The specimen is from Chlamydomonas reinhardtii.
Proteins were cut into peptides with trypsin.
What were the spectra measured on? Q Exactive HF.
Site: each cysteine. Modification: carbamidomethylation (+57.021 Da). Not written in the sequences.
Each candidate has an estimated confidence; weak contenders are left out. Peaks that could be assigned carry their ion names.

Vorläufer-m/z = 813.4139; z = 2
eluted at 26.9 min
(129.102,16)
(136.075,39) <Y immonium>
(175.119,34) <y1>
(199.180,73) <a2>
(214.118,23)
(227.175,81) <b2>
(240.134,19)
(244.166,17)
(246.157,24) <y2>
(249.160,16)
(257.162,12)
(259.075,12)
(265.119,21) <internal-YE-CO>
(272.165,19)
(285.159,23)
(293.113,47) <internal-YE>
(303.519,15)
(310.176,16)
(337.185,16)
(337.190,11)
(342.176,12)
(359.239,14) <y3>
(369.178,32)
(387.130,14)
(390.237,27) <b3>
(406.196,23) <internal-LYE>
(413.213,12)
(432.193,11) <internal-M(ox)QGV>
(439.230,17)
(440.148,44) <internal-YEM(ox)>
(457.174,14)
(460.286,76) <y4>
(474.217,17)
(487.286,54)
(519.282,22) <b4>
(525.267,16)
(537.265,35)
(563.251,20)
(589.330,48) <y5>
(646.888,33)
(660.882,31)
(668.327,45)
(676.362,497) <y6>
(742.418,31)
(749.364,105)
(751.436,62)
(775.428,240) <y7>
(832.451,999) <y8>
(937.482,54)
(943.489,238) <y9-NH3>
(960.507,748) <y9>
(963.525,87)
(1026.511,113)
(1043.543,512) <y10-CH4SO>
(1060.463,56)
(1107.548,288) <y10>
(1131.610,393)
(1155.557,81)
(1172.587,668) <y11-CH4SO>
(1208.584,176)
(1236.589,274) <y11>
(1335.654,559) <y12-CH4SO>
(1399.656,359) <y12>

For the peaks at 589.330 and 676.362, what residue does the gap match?
The peaks are 87.032 apart, matching serine (S) with residue mass 87.032.

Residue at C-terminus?
It is arginine (R).

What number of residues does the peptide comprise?
14 residues in total.

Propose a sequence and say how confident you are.
ILYEM(ox)QGVSETIAR (0.99)

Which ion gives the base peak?
The peak at m/z 832.451 is y8: the last 8 residues (GVSETIAR), charge 1+.

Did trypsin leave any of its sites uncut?
No.